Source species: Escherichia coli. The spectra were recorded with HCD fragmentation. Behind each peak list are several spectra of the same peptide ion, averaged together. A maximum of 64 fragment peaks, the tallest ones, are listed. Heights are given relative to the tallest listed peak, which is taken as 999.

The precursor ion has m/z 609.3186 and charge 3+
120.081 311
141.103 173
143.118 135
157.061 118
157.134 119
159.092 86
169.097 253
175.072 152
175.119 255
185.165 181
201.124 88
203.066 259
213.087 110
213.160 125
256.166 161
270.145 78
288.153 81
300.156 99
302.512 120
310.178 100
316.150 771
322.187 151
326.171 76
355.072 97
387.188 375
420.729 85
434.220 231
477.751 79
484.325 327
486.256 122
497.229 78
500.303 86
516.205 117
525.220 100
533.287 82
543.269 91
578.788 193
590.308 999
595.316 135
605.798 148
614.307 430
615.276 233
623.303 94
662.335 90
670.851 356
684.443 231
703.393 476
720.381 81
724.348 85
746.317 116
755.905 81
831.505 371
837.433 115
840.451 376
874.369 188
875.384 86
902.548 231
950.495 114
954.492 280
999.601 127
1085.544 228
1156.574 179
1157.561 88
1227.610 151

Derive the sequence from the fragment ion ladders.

The precursor appears at m/z 609.3186 with charge 3+; its neutral mass is 1824.934 Da.

The y series is read from the C-terminus and starts from water plus a proton (19.018):
y1 175.119: +156.101 = R
y ion 434.220: +259.101 = a mass that would fit C + R, or M + Q
y ion 533.287: +99.067 = V
y ion 590.308: +57.021 = G
y ion 703.393: +113.085 = L/I
y ion 840.451: +137.058 = H
y ion 954.492: +114.041 = N
y ion 1085.544: +131.052 = M
y ion 1156.574: +71.030 = A
y ion 1227.610: +71.036 = A
Whole peptide (MH+) minus the last y ion: 598.33 = a gap that this step does not resolve

The b-ion series, read from the N-terminus, with a start of 1.007 (one proton):
b2 203.066: +202.059 = a mass that would fit A + M, or C + V, or D + S
b3 316.150: +113.084 = L/I
b4 387.188: +71.038 = A
b5 486.256: +99.068 = V

From b 486.256, y 1227.610 and the neutral mass: 113.08 = L/I

So far the sequence reads [202.059 Da]LAVLAAMNHLGV[259.101 Da]R, with masses in place of the unread parts. L is written for L/I.

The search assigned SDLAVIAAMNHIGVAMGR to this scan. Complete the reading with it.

202.059 = SD (calculated 202.059)
259.101 = AMG (calculated 259.099)
The peptide's calculated mass is 1824.934 Da.

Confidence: near certain, 99%
Interpreted peaks:
175.072: a2
175.119: y1
185.165: int. VI-CO
203.066: b2
213.160: int. VI
256.166: int. IAA
288.153: a3
300.156: int. DLA
316.150: b3
387.188: b4
420.729: y8++
434.220: y4
477.751: y9++
486.256: b5
533.287: y5
543.269: y10++
578.788: y11++
590.308: y6
605.798: y12-NH3++
614.307: y12++
662.335: y13-NH3++
670.851: y13++
703.393: y7
720.381: y14++
755.905: y15++
840.451: y8
954.492: y9
1085.544: y10
1156.574: y11
1157.561: y11 isotope
1227.610: y12